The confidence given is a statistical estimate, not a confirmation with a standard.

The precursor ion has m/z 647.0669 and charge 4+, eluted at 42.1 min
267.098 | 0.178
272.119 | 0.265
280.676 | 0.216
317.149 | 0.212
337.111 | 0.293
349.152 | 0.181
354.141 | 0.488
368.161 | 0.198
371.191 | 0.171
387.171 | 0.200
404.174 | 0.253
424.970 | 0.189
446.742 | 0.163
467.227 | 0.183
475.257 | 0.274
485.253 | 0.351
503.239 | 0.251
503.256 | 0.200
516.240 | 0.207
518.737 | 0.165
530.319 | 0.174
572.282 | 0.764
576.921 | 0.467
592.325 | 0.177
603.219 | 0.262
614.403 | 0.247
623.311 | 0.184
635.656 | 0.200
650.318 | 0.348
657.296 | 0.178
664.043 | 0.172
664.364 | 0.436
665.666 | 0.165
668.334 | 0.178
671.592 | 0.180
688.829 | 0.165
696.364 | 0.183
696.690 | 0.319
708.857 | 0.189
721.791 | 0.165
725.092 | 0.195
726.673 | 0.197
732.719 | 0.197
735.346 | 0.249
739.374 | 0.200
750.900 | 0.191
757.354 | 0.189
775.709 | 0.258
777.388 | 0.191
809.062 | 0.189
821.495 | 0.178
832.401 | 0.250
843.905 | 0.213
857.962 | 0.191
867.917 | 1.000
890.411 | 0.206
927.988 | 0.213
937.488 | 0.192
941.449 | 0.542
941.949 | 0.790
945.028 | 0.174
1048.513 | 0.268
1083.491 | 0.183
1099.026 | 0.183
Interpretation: SLSTTN(+0.98)VFAC(+57.02)SDRPTVIYSSNHK [low]; else SLSTTNVFAC(+57.02)SDRPTVIYSSNHK isolated at M+1 [very low]
Annotated peaks (first sequence):
  371.191 b4-H2O
  485.253 y4
  572.282 y5
  708.857 y12 2+
  735.346 y6
  832.401 y14 2+
  867.917 y15 2+
  941.449 y16 2+
  941.949 y16 2+ isotope
  1048.513 y18 2+
  1099.026 y19 2+

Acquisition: The sample derives from Homo sapiens. The sample: strain: FreeStyle 293-F; material: cells; treatment: vehicle (DMSO); time: 10 min. Proteolysis was carried out with trypsin.